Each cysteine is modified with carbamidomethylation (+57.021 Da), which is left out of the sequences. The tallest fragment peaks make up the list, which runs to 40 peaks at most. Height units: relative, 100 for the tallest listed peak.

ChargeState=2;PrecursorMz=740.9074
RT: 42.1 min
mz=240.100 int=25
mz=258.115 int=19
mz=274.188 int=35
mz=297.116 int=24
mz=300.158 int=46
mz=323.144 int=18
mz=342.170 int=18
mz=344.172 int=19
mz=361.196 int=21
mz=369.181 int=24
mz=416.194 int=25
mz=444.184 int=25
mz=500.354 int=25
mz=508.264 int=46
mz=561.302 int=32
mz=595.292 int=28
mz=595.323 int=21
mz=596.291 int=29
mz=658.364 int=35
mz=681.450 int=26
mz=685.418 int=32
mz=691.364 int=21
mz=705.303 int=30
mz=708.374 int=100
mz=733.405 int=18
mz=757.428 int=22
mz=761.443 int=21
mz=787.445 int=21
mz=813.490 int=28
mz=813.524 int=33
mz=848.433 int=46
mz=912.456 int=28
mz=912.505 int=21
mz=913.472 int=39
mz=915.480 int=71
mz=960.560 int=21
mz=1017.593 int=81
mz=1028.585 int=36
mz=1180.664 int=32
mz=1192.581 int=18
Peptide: not identified
Observed mass: 1479.800 Da

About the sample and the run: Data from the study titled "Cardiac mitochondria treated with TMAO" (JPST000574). Species: Mus musculus. Sample details: run type: fraction series; material: cardiac mitochondria; extract: SDS-PAGE in-gel tryptic digest. The digesting enzyme was trypsin. Source instrument: TripleTOF 5600.